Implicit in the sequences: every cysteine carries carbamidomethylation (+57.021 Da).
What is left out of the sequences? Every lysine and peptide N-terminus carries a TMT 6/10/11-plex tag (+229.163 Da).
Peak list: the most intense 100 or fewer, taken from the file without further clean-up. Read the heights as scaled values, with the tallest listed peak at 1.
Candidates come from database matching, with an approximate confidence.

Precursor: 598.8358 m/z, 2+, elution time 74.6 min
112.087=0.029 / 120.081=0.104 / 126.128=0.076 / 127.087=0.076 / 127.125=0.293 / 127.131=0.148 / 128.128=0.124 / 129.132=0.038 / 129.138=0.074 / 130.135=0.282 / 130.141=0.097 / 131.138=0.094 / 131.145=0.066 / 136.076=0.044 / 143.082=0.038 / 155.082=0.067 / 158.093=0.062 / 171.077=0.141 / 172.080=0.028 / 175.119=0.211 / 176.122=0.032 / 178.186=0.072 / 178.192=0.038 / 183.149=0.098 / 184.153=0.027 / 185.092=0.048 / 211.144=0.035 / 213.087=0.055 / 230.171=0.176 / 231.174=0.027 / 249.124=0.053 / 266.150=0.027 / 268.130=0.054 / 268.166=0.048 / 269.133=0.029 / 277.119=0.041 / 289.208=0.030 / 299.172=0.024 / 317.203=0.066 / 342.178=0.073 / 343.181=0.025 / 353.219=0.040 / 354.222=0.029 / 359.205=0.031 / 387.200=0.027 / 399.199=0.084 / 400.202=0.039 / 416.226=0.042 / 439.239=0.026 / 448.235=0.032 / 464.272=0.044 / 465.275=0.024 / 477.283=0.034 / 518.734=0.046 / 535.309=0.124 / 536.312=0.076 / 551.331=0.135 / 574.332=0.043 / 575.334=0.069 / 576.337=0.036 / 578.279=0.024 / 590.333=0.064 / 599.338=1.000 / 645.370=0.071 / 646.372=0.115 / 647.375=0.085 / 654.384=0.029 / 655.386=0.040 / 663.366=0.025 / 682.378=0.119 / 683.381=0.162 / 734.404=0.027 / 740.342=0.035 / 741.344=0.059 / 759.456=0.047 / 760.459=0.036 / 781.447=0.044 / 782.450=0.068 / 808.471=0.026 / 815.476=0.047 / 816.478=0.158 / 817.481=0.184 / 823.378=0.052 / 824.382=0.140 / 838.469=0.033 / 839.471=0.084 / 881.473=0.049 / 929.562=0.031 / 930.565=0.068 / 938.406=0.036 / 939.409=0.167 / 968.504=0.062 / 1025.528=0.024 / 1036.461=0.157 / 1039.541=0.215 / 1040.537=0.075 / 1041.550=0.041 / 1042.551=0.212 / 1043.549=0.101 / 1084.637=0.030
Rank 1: SFAFVGPSR
Confidence: high, 99%
PTMs: only the fixed ones | Molecular formula: C53[13C]4H86N13[15N]O14 | Calculated monoisotopic mass: 1195.6552 Da | Error: +1.5 ppm | Intensity explained: 34% | Backbone bonds with an ion: 7 of 8 | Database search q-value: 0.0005 | Protein: NADH dehydrogenase [ubiquinone] 1 alpha subcomplex subunit 9, mitochondrial (NDUFA9, Q16795) | Location: 262-270 | Precursor neutral mass: 1195.657 Da
Fragment matches: 175.12: y1; 359.21: y3; 416.23: y4; 317.20: b1; 464.27: b2; 535.31: b3; 682.38: b4; 781.45: b5; 838.47: b6; 158.09: y1-NH3; 342.18: y3-NH3; 399.20: y4-NH3; 289.21: a1; 654.38: a4; 112.09: R-NH3 immonium; 120.08: F immonium; 230.17: whole tag; 126.13: reporter; 127.13: reporter; 127.13: reporter; 128.13: reporter; 129.13: reporter; 129.14: reporter; 130.14: reporter; 130.14: reporter; 131.14: reporter; 131.15: reporter; 176.12: y1 iso1; 231.17: whole tag iso1; 343.18: y3-NH3 iso1; 400.20: y4-NH3 iso1; 465.28: b2 iso1; 536.31: b3 iso1

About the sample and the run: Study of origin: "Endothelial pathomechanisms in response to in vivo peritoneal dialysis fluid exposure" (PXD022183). The biological source of the sample is Homo sapiens. Digestion was done with trypsin. The instrument was Q Exactive, and the fragmentation method was HCD.